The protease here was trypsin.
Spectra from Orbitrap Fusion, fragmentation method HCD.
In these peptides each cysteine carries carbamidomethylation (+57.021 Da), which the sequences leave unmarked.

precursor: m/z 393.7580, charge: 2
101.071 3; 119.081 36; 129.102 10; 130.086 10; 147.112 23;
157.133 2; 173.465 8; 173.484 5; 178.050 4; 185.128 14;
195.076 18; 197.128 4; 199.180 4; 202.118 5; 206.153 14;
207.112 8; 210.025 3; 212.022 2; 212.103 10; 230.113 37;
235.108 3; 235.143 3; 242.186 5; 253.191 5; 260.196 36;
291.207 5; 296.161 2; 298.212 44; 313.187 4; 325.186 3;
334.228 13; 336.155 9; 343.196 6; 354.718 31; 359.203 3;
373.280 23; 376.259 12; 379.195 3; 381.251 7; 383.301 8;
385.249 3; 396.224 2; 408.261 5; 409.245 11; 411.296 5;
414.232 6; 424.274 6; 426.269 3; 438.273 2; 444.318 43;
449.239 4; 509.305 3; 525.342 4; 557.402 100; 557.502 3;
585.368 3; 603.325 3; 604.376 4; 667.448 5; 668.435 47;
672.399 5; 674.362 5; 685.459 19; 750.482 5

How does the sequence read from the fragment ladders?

Precursor m/z 393.7580 at 2+ works out to 785.501 Da neutral mass.

y ions in order from the C-terminus, measured from water plus a proton (19.018):
y1 147.112: +128.094 = K
y2 260.196: +113.084 = L/I
y3 373.280: +113.084 = L/I
y4 444.318: +71.038 = A
y5 557.402: +113.084 = L/I
y6 685.459: +128.057 = Q
MH+ minus the last y ion: 101.05 = T

We read the b series from the N-terminus, starting from a proton (1.007):
b2 230.113: +229.106 = possibly Q + T
b3 343.196: +113.083 = L/I
b4 414.232: +71.036 = A
Mass difference, last b ion to MH+ minus H2O: 354.27 = residues left unassigned

Peptide: TQLALLK | calculated mass: 785.501 Da. These steps cannot tell L from I.

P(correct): 0.99
Assignments:
y1	147.11
y2	260.20
y3	373.28
y4	444.32
y5	557.40
y6	685.46
b2	230.11
b3	343.20
b4	414.23
y1-H2O	129.10
y1-NH3	130.09
y2-H2O	242.19
y6-NH3	668.44
b2-H2O	212.10
b3-H2O	325.19
b4-H2O	396.22
b5-H2O	509.31
a2	202.12
internal LA-CO	157.13
internal LA	185.13
internal LAL	298.21
internal QLA	313.19
internal LALL	411.30
internal QLAL	426.27
Q immonium	101.07